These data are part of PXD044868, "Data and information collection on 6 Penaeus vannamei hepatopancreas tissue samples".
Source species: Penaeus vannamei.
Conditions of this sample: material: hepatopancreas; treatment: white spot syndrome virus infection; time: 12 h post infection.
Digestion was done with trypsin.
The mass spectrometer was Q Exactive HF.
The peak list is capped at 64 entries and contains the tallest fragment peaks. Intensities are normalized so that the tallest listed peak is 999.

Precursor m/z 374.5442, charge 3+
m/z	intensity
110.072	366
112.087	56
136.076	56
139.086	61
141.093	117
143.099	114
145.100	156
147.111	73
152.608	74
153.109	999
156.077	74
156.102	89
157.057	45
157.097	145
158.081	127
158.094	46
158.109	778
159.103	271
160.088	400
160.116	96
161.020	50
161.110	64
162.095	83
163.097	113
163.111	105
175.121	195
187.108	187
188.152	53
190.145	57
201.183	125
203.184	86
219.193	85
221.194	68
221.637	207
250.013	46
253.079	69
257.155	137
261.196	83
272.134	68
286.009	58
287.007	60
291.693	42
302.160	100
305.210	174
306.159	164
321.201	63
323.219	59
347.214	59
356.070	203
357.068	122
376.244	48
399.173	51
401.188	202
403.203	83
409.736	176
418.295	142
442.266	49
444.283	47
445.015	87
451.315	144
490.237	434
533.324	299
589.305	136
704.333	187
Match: [iTRAQ8plex]-IDVSNNR
Assignment confidence: high
Monoisotopic mass: 1120.6143 Da; Mass error: -3.2 ppm; Backbone bonds with an ion: 5 of 6; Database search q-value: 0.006; Observed mass: 1120.611 Da
Labelled peaks:
175.12: y1
403.20: y3
490.24: y4
589.31: y5
704.33: y6
418.30: b1
533.32: b2
158.09: y1-NH3
272.13: y2-NH3
112.09: imm R-NH3